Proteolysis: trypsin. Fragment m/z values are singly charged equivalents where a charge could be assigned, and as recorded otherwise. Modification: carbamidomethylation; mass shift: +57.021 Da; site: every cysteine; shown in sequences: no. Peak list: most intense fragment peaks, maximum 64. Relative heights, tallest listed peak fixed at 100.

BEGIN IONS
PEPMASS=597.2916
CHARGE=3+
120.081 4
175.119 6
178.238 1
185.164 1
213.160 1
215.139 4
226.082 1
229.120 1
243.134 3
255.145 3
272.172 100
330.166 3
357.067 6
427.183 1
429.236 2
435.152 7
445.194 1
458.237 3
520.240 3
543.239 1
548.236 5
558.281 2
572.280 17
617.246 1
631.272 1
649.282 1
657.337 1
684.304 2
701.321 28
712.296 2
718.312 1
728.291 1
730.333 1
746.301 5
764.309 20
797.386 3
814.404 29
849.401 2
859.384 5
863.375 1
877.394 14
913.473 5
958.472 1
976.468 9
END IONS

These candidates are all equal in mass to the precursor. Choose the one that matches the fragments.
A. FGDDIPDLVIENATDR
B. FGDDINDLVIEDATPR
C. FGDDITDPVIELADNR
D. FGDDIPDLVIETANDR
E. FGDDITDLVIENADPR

E.

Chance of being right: 0.99
Ion assignments:
m/z 175.12: y1
m/z 272.17: y2
m/z 458.24: y4
m/z 572.28: y5
m/z 701.32: y6
m/z 814.40: y7
m/z 913.47: y8
m/z 435.15: b4
m/z 548.24: b5
m/z 649.28: b6
m/z 764.31: b7
m/z 877.39: b8
m/z 976.47: b9
m/z 255.15: y2-NH3
m/z 797.39: y7-NH3
m/z 631.27: b6-H2O
m/z 746.30: b7-H2O
m/z 859.38: b8-H2O
m/z 520.24: a5
m/z 849.40: a8
m/z 185.16: int(LV-CO)
m/z 213.16: int(LV)
m/z 215.14: int(IT)
m/z 229.12: int(DI)
m/z 243.13: int(IE)
m/z 330.17: int(DIT)
m/z 429.24: int(TDLV)
m/z 445.19: int(DDIT)
m/z 120.08: immonium F